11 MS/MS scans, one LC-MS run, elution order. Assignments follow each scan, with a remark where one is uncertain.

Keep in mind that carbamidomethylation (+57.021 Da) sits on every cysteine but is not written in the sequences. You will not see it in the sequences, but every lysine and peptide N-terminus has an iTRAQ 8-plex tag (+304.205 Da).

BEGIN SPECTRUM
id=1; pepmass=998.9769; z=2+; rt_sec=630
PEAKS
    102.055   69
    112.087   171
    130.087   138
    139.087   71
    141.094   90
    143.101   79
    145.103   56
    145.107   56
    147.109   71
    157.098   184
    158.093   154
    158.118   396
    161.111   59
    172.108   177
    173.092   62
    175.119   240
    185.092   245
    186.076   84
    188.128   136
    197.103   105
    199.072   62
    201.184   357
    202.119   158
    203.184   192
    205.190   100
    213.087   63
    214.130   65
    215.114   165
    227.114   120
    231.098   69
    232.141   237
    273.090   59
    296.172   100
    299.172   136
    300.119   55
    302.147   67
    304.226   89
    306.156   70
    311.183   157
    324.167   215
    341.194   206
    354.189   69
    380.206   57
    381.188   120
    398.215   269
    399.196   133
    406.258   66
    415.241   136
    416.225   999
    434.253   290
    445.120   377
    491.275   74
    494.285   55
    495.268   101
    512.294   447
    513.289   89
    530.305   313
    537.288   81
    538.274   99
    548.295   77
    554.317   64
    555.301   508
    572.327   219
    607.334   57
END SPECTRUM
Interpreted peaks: 555.30 [y(5)-17], 434.25 [b(1)], 398.22 [internal PSRG], 175.12 [y(1)], 232.14 [y(2)], 572.33 [y(5)], 341.19 [internal PSR], 112.09 [immonium R-17], 215.11 [y(2)-17], 158.09 [y(1)-17], 548.30 [b(3)], 491.28 [b(2)], 102.06 [immonium E], 406.26 [a(1)], 214.13 [y(2)-18], 554.32 [y(5)-18], 300.12 [internal DPS]
Match: EGGSETEASSADPSRGR
ID confidence: very likely, 90%
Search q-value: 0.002
Stretches of unproven order: S4-D12, P13-R15

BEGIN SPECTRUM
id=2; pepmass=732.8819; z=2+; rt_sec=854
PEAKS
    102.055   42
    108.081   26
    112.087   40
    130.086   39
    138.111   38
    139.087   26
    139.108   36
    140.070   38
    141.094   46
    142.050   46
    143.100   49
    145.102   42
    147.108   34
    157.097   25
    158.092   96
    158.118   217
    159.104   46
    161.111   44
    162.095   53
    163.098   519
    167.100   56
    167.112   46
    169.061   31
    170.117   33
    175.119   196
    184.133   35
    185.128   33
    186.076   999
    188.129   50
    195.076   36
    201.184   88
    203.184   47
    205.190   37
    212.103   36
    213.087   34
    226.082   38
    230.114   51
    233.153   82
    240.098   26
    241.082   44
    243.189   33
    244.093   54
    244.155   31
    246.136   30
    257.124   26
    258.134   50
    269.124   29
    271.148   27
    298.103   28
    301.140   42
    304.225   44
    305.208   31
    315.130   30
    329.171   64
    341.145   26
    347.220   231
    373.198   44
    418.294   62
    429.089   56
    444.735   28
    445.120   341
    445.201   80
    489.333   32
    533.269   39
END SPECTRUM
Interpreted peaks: 175.12 [y(1)], 158.09 [y(1)-17], 418.29 [b(1)], 102.06 [immonium E], 112.09 [immonium R-17], 533.27 [y(4)], 489.33 [b(2)], 305.21 [intact tag]
Match: IAANEETQER
ID confidence: very likely, 90%
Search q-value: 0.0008
Source protein: Nuclear autoantigenic sperm protein (Nasp, Q66HD3)
Residues: 446-455
Stretches of unproven order: A3-E6, T7-E9

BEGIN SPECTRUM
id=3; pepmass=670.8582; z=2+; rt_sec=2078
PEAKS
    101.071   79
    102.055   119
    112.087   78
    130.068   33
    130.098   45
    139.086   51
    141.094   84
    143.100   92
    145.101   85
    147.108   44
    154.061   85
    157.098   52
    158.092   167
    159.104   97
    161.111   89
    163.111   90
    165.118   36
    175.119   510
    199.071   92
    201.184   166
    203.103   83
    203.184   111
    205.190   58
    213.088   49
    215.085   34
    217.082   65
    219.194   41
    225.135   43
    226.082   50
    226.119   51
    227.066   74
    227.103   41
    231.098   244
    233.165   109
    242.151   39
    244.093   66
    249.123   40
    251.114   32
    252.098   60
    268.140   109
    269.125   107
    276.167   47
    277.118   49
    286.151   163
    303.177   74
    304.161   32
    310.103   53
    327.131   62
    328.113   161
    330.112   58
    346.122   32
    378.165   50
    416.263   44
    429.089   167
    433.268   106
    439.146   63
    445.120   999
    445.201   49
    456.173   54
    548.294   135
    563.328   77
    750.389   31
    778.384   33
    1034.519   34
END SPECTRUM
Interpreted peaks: 175.12 [y(1)], 158.09 [y(1)-17], 286.15 [y(2)-17], 328.11 [internal DTE-18], 548.29 [b(2)], 102.06 [immonium E], 433.27 [b(1)], 101.07 [immonium Q], 112.09 [immonium R-17], 563.33 [y(4)], 303.18 [y(2)], 378.17 [internal TEF], 416.26 [y(3)], 778.38 [b(4)], 346.12 [internal DTE], 750.39 [a(4)]
Match: QDTEFIQR
ID confidence: toss-up, 50%
Other contenders: QDTEFLQR [toss-up, 50%]

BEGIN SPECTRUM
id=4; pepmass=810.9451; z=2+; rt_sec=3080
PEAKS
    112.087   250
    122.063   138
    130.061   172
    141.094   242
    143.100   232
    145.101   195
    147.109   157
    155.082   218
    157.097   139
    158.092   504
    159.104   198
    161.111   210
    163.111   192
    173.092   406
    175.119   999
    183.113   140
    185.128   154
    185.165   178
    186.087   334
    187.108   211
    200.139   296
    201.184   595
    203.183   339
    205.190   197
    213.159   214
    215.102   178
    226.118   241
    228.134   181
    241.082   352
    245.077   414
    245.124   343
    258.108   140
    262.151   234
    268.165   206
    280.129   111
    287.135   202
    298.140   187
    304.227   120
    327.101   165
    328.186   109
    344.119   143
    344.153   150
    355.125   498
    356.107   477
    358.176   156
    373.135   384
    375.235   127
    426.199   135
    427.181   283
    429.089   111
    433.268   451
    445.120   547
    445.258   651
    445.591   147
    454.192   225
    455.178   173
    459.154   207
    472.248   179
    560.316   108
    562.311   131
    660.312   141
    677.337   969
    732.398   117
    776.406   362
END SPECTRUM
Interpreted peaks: 175.12 [y(1)], 677.34 [b(3)], 158.09 [y(1)-17], 433.27 [b(1)], 776.41 [b(4)], 245.12 [y(2)-17], 112.09 [immonium R-17], 262.15 [y(2)], 287.14 [internal TAN], 472.25 [y(4)-17], 358.18 [internal ATAN], 660.31 [b(3)-17], 562.31 [b(2)], 375.24 [y(3)], 732.40 [y(7)], 328.19 [internal DVI], 560.32 [y(5)]
Match: QEDVIATANLSR
ID confidence: near certain, 99%
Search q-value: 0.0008
Stretches of unproven order: A6-T7, A8-N9

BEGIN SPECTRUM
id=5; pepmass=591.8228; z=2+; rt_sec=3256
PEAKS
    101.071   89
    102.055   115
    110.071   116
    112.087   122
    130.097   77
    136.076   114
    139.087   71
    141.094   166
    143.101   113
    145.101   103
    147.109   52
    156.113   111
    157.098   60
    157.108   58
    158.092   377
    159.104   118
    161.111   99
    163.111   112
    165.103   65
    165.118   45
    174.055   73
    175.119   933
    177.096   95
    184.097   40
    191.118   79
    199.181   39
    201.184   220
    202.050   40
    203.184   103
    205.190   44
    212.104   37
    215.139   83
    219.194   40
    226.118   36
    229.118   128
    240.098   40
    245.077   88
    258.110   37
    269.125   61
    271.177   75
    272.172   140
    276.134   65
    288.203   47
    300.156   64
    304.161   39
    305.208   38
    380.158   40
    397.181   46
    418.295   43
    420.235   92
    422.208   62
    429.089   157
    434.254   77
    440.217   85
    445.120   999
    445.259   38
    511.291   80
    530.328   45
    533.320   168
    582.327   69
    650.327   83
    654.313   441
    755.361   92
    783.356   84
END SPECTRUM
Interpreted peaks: 175.12 [y(1)], 158.09 [y(1)-17], 533.32 [b(2)], 112.09 [immonium R-17], 102.06 [immonium E], 101.07 [immonium Q], 650.33 [y(5)], 157.11 [y(1)-18], 418.30 [b(1)], 304.16 [y(2)], 305.21 [intact tag]
Match: LDAFQER
ID confidence: very likely, 90%
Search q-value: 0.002
Source protein: Scaffold attachment factor B2 (Safb2, A0A8I6AJV7)
Residues: 695-701
Stretches of unproven order: A3-Q5

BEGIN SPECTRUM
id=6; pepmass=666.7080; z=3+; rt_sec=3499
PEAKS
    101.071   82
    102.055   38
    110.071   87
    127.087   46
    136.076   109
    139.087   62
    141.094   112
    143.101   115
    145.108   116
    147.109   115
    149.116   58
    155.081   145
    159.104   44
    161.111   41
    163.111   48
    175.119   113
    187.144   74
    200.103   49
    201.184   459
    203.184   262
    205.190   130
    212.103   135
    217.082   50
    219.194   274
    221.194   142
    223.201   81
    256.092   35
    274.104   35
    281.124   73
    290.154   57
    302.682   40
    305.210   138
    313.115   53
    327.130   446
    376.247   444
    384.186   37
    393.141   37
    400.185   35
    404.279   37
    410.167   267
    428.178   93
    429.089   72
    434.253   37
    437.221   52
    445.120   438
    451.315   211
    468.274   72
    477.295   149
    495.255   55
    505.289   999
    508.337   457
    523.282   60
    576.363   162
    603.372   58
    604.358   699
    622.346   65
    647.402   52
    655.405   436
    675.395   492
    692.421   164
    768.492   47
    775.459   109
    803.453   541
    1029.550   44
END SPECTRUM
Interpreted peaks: 505.29 [b(2)], 604.36 [b(3)], 803.45 [b(5)], 675.40 [b(4)], 508.34 [y(2)], 327.13 [internal PGGD], 376.25 [b(1)], 655.41 [y(3)], 451.32 [y(1)], 576.36 [a(3)], 477.30 [a(2)], 155.08 [internal PG], 305.21 [intact tag], 212.10 [internal PGG], 775.46 [a(5)], 428.18 [internal PGGDT], 101.07 [immonium Q], 647.40 [a(4)], 217.08 [internal DT], 200.10 [internal AQ], 768.49 [y(4)], 127.09 [internal PG-28], 102.06 [immonium E], 256.09 [internal GDT-18], 274.10 [internal GDT]
Match: AEVAQPGGDTIFGK
ID confidence: near certain, 99%
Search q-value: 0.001
Source protein: Histidine triad nucleotide binding protein 1 like 2 (Hint1l2, A0A8I5ZQ74)
Residues: 8-21
Stretches of unproven order: P6-T10

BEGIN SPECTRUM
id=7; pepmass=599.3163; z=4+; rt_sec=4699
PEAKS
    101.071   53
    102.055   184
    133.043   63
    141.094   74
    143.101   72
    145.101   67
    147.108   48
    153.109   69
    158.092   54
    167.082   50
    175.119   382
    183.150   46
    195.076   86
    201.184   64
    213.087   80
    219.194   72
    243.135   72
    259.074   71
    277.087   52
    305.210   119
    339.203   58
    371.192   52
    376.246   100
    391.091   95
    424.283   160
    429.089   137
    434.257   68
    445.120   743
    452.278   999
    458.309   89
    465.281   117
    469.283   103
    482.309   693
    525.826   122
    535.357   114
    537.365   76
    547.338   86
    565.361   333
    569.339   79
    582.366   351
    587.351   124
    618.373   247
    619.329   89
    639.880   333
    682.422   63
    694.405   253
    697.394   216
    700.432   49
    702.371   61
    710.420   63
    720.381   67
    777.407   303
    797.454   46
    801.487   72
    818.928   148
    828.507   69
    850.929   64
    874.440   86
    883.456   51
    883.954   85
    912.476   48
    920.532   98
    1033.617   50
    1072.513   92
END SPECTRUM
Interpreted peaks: 452.28 [b(1)], 482.31 [y(4)], 175.12 [y(1)], 582.37 [y(10)^2], 565.36 [b(2)], 639.88 [y(11)^2], 777.41 [y(13)^2], 694.41 [b(3)], 697.39 [y(12)^2], 102.06 [immonium E], 424.28 [a(1)], 818.93 [y(14)-64^2], 525.83 [y(9)^2], 305.21 [intact tag], 469.28 [y(8)^2], 920.53 [y(8)-17], 391.09 [internal CDD], 883.95 [b(12)-18^2 13C], 537.37 [a(2)], 243.14 [internal LE], 259.07 [internal EM[+15.9949]-18], 850.93 [y(14)^2], 133.04 [immonium C(cam)], 710.42 [y(6)], 158.09 [y(1)-17], 277.09 [internal EM[+15.9949]], 883.46 [b(12)-18^2], 1033.62 [y(9)-17]
Match: FLEM[+15.9949]CDDLLARVEPPLR
ID confidence: near certain, 99%
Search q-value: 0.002
Source protein: Heat shock 70 kDa protein 4 (Hspa4, O88600)
Residues: 306-322
Stretches of unproven order: A10-R11, V12-E13, P14-L16

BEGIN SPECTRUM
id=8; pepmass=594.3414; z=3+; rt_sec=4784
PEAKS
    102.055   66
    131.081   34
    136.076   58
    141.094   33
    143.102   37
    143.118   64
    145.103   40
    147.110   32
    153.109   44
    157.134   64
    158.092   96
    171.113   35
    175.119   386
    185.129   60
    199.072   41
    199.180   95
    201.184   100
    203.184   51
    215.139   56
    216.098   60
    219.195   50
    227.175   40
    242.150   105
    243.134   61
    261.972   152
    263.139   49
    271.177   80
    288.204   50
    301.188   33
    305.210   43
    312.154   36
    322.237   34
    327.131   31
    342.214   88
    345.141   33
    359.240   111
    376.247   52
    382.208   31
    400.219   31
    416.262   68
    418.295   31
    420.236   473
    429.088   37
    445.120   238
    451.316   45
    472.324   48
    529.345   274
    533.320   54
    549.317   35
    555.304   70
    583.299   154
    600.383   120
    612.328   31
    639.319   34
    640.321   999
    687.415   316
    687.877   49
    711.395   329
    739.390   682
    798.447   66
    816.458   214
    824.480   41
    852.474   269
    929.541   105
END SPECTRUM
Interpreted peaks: 640.32 [b(3)], 739.39 [b(4)], 420.24 [b(1)], 175.12 [y(1)], 711.40 [a(4)], 687.42 [y(7)], 529.35 [y(5)], 852.47 [b(5)], 816.46 [y(8)], 583.30 [b(2)], 600.38 [y(6)], 359.24 [y(3)], 929.54 [y(9)], 242.15 [internal AGI], 158.09 [y(1)-17], 199.18 [internal LL-28], 342.21 [y(3)-17], 271.18 [y(2)-17], 555.30 [a(2)], 798.45 [y(8)-18], 102.06 [immonium E], 143.12 [internal GI-28], 157.13 [internal IA-28], 243.13 [internal LE], 185.13 [internal IA], 216.10 [internal SAG], 136.08 [immonium Y], 215.14 [internal LE-28], 288.20 [y(2)], 472.32 [y(4)], 305.21 [intact tag], 824.48 [a(5)], 227.18 [internal LL], 171.11 [internal GI], 345.14 [internal ESAG], 400.22 [y(8)-17^2], 612.33 [a(3)]
Match: DYGVLLESAGIALR
ID confidence: near certain, 99%
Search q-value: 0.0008
Source protein: Thioredoxin-dependent peroxide reductase, mitochondrial (Prdx3, Q9Z0V6)
Residues: 172-185
Stretches of unproven order: none

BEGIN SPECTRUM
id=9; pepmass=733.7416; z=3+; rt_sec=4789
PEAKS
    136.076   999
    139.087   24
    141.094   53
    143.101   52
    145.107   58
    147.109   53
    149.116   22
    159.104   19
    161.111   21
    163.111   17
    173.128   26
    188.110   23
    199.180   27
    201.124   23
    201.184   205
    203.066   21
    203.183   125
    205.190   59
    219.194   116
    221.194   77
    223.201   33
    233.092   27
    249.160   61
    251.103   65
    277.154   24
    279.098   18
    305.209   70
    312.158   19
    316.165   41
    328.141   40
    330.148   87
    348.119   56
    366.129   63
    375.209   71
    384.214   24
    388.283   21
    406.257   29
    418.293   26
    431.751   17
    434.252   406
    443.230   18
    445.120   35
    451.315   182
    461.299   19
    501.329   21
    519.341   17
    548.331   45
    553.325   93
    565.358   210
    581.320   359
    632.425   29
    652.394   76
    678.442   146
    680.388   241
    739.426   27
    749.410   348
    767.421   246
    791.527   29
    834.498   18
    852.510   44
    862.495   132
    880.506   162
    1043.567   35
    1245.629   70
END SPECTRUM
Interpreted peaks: 136.08 [immonium Y], 434.25 [b(1)], 581.32 [b(2)], 749.41 [b(4)-18], 767.42 [b(4)], 680.39 [b(3)], 565.36 [y(2)], 451.32 [y(1)], 880.51 [b(5)], 678.44 [y(3)], 862.50 [b(5)-18], 553.33 [a(2)], 652.39 [a(3)], 1245.63 [b(8)], 305.21 [intact tag], 251.10 [internal YS], 366.13 [internal YSD], 249.16 [internal LY-28], 348.12 [internal YSD-18], 548.33 [y(2)-17], 852.51 [a(5)], 1043.57 [b(6)], 406.26 [a(1)], 791.53 [y(4)], 233.09 [internal YS-18], 739.43 [a(4)], 173.13 [internal SL-28], 277.15 [internal LY], 201.12 [internal SL], 203.07 [internal SD], 279.10 [internal DY]
Match: EFVSLYSDYILNK
ID confidence: near certain, 99%
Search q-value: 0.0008
Stretches of unproven order: S7-D8

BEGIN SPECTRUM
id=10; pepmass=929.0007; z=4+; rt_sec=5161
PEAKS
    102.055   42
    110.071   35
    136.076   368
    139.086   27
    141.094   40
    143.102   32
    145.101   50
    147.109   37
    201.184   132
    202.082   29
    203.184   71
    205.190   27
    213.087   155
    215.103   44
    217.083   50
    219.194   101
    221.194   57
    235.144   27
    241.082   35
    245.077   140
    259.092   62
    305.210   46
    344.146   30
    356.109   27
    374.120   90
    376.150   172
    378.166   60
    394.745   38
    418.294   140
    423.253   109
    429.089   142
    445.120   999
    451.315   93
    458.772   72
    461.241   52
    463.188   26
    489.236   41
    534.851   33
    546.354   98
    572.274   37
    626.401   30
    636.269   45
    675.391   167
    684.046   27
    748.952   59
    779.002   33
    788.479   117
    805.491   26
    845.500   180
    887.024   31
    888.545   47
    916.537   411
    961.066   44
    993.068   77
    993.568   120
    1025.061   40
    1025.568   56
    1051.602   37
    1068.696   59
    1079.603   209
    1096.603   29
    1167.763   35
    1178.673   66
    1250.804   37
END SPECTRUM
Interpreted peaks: 916.54 [b(6)], 136.08 [immonium Y], 1079.60 [b(7)], 845.50 [b(5)], 376.15 [internal PDY], 675.39 [b(3)], 418.29 [b(1)], 993.57 [y(12)-64^2 13C], 788.48 [b(4)], 546.35 [b(2)], 451.32 [y(1)], 374.12 [internal DEE], 993.07 [y(12)-64^2], 1178.67 [b(8)], 378.17 [internal YVD], 1068.70 [y(4)], 1025.57 [y(12)^2 13C], 888.55 [a(6)], 305.21 [intact tag], 636.27 [internal PDYIM[+15.9949]], 102.06 [immonium E], 489.24 [internal LPDY], 1025.06 [y(12)^2], 1051.60 [a(7)], 1250.80 [y(6)-64], 1167.76 [y(5)], 534.85 [y(4)^2], 344.15 [internal VDE], 356.11 [internal DEE-18]
Match: LQELGAYVDEELPDYIM[+15.9949]VM[+15.9949]VANKK
ID confidence: near certain, 99%
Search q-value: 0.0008
Source protein: Zinc finger CCCH domain-containing protein 14 (Zc3h14, Q7TMD5)
Residues: 19-42
Stretches of unproven order: D9-L12, P13-M19, A21-K23

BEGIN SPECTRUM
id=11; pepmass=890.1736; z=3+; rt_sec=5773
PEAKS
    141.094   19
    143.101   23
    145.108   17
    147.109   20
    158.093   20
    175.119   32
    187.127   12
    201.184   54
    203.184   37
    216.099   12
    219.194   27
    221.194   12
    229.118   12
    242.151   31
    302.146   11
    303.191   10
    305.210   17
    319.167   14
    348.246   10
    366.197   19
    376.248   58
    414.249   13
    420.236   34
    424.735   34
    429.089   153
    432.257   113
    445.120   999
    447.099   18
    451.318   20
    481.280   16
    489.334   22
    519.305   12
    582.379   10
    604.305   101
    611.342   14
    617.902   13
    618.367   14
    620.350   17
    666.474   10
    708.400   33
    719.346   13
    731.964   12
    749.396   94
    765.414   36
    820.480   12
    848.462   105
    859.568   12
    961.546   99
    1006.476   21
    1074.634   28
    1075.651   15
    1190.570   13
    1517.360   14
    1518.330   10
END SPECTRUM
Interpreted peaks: 848.46 [b(5)], 961.55 [b(6)], 749.40 [b(4)], 765.41 [y(4)], 420.24 [b(1)], 708.40 [y(3)], 1074.63 [b(7)], 451.32 [y(1)], 305.21 [intact tag], 620.35 [b(3)], 1075.65 [b(7) 13C], 611.34 [y(2)], 519.31 [b(2)]
Match: DVTEVLILQLFSQIGPCK
ID confidence: near certain, 99%
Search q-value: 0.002
Source protein: Nucleolysin TIAR (Tial1, A0A9K3Y710)
Residues: 19-36
Stretches of unproven order: L8-I14

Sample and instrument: The sample was obtained from Rattus rattus. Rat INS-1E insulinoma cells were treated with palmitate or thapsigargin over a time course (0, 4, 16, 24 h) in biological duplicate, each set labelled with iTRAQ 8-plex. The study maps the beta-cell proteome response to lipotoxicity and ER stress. The protease used was trypsin. For these measurements the instrument was LTQ Orbitrap Velos and fragmentation was done by HCD.